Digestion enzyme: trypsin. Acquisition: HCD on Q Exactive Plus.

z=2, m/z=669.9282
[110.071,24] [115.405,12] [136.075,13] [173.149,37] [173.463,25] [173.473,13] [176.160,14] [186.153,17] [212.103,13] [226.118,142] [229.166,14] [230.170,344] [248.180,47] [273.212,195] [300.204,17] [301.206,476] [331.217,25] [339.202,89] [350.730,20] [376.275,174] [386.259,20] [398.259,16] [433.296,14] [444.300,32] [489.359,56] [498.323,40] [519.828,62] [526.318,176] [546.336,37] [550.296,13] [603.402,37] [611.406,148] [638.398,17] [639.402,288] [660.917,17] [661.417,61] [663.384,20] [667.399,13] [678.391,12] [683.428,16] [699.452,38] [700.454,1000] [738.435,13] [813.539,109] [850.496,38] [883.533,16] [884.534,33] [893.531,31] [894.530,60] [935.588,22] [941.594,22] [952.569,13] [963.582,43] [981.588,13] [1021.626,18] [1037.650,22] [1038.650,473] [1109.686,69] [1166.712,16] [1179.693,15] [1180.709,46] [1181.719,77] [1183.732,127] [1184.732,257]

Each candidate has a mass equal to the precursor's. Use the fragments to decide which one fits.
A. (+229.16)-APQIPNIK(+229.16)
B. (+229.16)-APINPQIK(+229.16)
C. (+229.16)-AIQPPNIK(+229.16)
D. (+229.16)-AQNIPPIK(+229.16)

(+229.16)-APQIPNIK(+229.16), option A.

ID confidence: almost certain, 99%
Annotated peaks: 212.103 is internal-PN | 226.118 is internal-PQ | 230.170 is whole tag | 273.212 is a1 | 301.206 is b1 | 339.202 is internal-PQI | 350.730 is y4^2 | 376.275 is y1 | 398.259 is b2 | 489.359 is y2 | 498.323 is a3 | 519.828 is y7^2 | 526.318 is b3 | 550.296 is internal-PQIPN | 603.402 is y3 | 611.406 is a4 | 639.402 is b4 | 660.917 is prec-18^2 | 661.417 is prec-17^2 | 663.384 is internal-PQIPNI | 683.428 is y4-17 | 700.454 is y4 | 813.539 is y5 | 850.496 is b6 | 935.588 is a7 | 941.594 is y6 | 963.582 is b7 | 1021.626 is y7-17 | 1038.650 is y7